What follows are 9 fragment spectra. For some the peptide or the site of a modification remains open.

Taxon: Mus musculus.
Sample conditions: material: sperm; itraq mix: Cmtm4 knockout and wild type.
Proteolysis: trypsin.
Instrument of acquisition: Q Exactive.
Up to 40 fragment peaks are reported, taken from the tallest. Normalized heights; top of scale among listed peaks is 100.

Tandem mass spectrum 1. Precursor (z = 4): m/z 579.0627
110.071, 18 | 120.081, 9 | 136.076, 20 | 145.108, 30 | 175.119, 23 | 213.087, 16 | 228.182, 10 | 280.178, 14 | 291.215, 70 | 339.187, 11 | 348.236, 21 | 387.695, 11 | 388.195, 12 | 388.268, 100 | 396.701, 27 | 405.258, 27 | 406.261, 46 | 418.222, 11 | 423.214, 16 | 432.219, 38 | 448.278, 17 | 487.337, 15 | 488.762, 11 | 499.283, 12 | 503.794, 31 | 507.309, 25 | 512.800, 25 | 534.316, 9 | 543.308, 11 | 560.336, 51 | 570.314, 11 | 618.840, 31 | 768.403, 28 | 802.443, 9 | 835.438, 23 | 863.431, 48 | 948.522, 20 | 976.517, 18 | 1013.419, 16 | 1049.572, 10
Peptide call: unassigned

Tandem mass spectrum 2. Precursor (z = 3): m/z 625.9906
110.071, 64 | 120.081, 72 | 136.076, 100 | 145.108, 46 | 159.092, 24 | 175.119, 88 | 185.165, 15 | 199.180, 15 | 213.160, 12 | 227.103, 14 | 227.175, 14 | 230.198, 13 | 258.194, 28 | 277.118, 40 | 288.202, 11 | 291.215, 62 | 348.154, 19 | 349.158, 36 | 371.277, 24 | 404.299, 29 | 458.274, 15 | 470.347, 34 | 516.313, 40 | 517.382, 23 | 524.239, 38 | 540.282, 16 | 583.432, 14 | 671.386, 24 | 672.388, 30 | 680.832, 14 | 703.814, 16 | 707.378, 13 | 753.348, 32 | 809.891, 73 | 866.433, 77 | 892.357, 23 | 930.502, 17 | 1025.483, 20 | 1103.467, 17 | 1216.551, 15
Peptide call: (itraq4)-IIVIMDSYGSDLVER with a sodium ion in place of a proton (+21.982 Da); the site is not settled (probable)
Interpreted peaks: imm(Y) (136.076), tag ion (145.108), y1 (175.119), a1 (230.198), b1 (258.194), b2 (371.277), b3 (470.347), y4 (516.313), y9(2+) (524.239), b4 (583.432), y12(2+) (703.814), y13(2+) (753.348), y14(2+) (809.891)

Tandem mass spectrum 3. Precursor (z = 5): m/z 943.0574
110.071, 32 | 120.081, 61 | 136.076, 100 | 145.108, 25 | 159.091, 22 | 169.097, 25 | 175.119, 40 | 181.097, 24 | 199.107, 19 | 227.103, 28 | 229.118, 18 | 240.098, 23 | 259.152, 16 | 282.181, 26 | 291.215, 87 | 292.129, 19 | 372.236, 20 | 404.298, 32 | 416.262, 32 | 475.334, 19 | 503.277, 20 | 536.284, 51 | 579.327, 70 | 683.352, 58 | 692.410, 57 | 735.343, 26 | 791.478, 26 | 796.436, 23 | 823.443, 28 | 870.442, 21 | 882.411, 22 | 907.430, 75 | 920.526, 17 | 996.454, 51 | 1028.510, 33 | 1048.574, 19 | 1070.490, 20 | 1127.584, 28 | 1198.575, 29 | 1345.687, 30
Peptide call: (itraq4)-YSPENFNPMLPALIQQEYPSGPEITEMSDPTVEEEQALK(itraq4) with an M+1 precursor (outside chance); else (itraq4)-YSPENFNPMLPALIQQEYPSGPEITEMSDPTVEEEQ(deam)ALK(itraq4) (outside chance); else (itraq4)-YSPENFNPMLPALIQ(deam)QEYPSGPEITEMSDPTVEEEQALK(itraq4) (outside chance); else (itraq4)-YSPENFNPMLPALIQQ(deam)EYPSGPEITEMSDPTVEEEQALK(itraq4) (outside chance)
Interpreted peaks under the best match: imm(F) (120.081), imm(Y) (136.076), tag ion (145.108), LPA internal (282.181), y1 (291.215), y2 (404.298), y3 (475.334), b5 (735.343), b6 (882.411), b7 (996.454)

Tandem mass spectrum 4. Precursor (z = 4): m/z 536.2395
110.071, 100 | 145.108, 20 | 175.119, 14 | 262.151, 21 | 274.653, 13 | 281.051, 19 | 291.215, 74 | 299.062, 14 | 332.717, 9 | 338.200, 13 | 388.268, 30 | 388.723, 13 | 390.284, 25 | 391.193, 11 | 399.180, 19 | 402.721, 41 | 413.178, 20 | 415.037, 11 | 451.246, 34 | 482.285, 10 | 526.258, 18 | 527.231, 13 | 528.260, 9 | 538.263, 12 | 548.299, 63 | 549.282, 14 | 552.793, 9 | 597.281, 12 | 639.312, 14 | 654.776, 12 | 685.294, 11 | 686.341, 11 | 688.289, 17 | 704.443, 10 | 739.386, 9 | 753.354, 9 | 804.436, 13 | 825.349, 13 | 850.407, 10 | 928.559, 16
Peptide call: (itraq4)-YGYC(cam)HVEN(deam)GTHMPC(cam)K(itraq4) (probable)
Interpreted peaks: imm(H) (110.071), tag ion (145.108), y3(2+) (274.653), y1 (291.215), b5(2+) (413.178), y2 (451.246), b7(2+) (527.231), b3 (528.260), y3 (548.299), b10-H2O(2+) (654.776), b4 (688.289), b5 (825.349)

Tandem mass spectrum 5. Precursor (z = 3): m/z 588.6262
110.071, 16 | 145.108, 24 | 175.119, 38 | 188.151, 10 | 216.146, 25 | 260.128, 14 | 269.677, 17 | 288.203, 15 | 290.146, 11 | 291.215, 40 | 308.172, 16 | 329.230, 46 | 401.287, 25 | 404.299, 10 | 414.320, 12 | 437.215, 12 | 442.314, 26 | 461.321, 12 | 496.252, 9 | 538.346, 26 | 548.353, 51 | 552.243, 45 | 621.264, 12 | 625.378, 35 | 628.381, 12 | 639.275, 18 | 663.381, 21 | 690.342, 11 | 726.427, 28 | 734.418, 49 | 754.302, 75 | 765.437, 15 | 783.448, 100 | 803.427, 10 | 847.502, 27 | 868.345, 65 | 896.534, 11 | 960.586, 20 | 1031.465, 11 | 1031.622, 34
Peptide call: (itraq4)-YEDSN(deam)NLGTSHLLR (probable); else (itraq4)-YEDSNN(deam)LGTSHLLR (outside chance)
Interpreted peaks under the best match: imm(H) (110.071), tag ion (145.108), y1 (175.119), y4(2+) (269.677), y2 (288.203), b1 (308.172), y3 (401.287), b2 (437.215), y4 (538.346), b3 (552.243), b4-H2O (621.264), y5 (625.378), b4 (639.275), y6 (726.427), b5 (754.302), y7-H2O (765.437), y7 (783.448), b6 (868.345), y8 (896.534)

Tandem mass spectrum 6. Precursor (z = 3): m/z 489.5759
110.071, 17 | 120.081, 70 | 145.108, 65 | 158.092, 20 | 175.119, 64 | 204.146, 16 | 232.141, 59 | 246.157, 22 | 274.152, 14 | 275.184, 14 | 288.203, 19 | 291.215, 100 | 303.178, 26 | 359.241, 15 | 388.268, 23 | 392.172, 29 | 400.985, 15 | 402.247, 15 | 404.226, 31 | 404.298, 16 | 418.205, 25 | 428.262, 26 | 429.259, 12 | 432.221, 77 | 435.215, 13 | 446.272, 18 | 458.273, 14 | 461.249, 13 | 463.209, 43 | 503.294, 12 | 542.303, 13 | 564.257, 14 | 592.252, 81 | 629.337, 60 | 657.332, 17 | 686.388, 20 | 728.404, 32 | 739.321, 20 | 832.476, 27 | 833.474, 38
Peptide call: (itraq4)-SC(cam)AEFVSGS(-h2o)QLR (uncertain); else (itraq4)-SC(cam)AEFVS(-h2o)GSQLR (outside chance)
Interpreted peaks under the best match: imm(F) (120.081), tag ion (145.108), y1-NH3 (158.092), y1 (175.119), a1 (204.146), b1 (232.141), y2 (288.203), b2 (392.172), a3 (435.215), b3 (463.209), y5 (542.303), a4 (564.257), b4 (592.252), y6 (629.337), y7 (728.404), b5 (739.321)

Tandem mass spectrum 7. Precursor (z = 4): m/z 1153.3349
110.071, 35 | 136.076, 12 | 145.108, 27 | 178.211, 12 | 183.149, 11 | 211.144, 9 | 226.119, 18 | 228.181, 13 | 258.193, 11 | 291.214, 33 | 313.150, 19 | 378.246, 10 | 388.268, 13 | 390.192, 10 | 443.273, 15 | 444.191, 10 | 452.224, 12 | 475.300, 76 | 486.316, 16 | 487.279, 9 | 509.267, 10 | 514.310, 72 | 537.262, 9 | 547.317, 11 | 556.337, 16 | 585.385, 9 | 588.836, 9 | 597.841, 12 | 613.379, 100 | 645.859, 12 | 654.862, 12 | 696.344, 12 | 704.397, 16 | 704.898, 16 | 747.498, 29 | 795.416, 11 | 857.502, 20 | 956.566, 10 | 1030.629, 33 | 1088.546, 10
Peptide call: (itraq4)-LQGAVPFVHTNVPQSMLSYDC(cam)SNPLFGQTMNPWK(itraq4)PSK(itraq4) with an M+2 precursor (favoured); else (itraq4)-LQGAVPFVHTNVPQSMLSYDC(cam)SN(deam)PLFGQTMNPWK(itraq4)PSK(itraq4) with an M+1 precursor (outside chance)
Interpreted peaks under the best match: imm(H) (110.071), imm(Y) (136.076), tag ion (145.108), PL-CO internal (183.149), PL internal (211.144), PQ internal (226.119), b1 (258.193), y1 (291.214), PQS internal (313.150), y2 (378.246), b3 (443.273), PQSM internal (444.191), VHTN internal (452.224), y3 (475.300), a4 (486.316), b4 (514.310), b9(2+) (547.317), PWK(itraq4) internal (556.337), a5 (585.385), b10-H2O(2+) (588.836), b10(2+) (597.841), b5 (613.379), b11-H2O(2+) (645.859), b11(2+) (654.862), PFVHTN internal (696.344), b12(2+) (704.397), b12(2+) isotope (704.898), y4 (747.498), b7 (857.502), b8 (956.566), y6 (1030.629)

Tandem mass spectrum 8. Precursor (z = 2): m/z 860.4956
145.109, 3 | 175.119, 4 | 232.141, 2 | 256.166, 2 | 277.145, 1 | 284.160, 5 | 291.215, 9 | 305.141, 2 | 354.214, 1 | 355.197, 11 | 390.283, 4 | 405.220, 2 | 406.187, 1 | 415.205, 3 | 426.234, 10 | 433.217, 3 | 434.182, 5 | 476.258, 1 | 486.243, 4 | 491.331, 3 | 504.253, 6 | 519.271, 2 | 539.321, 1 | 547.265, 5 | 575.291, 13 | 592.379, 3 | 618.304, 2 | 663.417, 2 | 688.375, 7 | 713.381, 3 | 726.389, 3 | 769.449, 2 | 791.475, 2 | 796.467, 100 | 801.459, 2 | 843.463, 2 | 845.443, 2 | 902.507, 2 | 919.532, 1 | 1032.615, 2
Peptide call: (itraq4)-SNSAALIQQATTVK(itraq4) (secure)
Interpreted peaks: tag ion (145.109), b1 (232.141), AAL internal (256.166), y1 (291.215), y2 (390.283), a3 (405.220), b3-H2O (415.205), b3 (433.217), a4 (476.258), b4-H2O (486.243), y3 (491.331), b4 (504.253), b5 (575.291), y4 (592.379), y5 (663.417), b6 (688.375), y6 (791.475), b7 (801.459), y7-NH3 (902.507), y7 (919.532), y8 (1032.615)

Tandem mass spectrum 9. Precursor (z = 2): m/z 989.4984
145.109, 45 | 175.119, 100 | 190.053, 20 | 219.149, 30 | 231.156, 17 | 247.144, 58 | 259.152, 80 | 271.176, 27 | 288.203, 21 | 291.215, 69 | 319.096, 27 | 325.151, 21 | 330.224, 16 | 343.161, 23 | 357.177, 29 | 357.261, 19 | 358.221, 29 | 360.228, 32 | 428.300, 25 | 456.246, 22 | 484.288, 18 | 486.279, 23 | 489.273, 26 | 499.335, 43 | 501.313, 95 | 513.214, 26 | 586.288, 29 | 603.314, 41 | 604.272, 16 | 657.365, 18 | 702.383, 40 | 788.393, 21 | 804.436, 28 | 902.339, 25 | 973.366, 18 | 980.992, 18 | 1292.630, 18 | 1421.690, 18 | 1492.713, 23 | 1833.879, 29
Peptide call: no peptide assigned